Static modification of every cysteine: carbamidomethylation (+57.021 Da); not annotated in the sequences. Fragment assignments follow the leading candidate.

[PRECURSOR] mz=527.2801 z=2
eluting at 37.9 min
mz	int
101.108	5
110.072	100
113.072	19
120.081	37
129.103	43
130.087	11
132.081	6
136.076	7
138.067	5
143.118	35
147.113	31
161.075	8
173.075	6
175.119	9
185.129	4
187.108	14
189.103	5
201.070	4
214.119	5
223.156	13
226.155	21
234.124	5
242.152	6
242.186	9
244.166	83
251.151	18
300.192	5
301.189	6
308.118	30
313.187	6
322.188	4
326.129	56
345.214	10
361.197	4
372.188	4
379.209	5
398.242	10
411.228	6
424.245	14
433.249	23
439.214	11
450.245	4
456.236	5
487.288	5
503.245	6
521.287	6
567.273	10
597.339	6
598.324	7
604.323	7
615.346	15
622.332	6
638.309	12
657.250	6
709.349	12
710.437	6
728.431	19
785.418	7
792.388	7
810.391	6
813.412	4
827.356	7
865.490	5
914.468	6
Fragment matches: 147.113: y1 +K, 244.166: y2 +P, 345.214: y3 +T, 487.288: y5 +AA, 615.346: y6 +Q, 728.431: y7 +L, 865.490: y8 +H, 433.249: y8²⁺, 326.129: b3 +GMH, 439.214: b4 +L, 567.273: b5 +Q, 638.309: b6 +A, 709.349: b7 +A, 810.391: b8 +T, 129.103: y1-H2O, 130.087: y1-NH3, 226.155: y2-H2O, 398.242: y4-H2O, 597.339: y6-H2O, 598.324: y6-NH3, 424.245: y8-H2O²⁺, 308.118: b3-H2O, 792.388: b8-H2O, 161.075: a2, 223.156: int. HL-CO, 242.152: int. LQ, 251.151: int. HL, 313.187: int. LQA, 372.188: int. QAAT, 379.209: int. HLQ, 450.245: int. HLQA, 101.108: imm K, 110.072: imm H
Hits:
1) GMHLQAATPK, confident, 99%
PTMs: none | Chemical formula: C45H76N14O13S | Explained intensity: 70% | Species: Homo sapiens | Residues whose order the peaks leave open: G1-M2

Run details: Species sampled: Homo sapiens. Sample details: material: liver tissue; method: LC-MS/MS, Q Exactive HF. Fragmentation = HCD.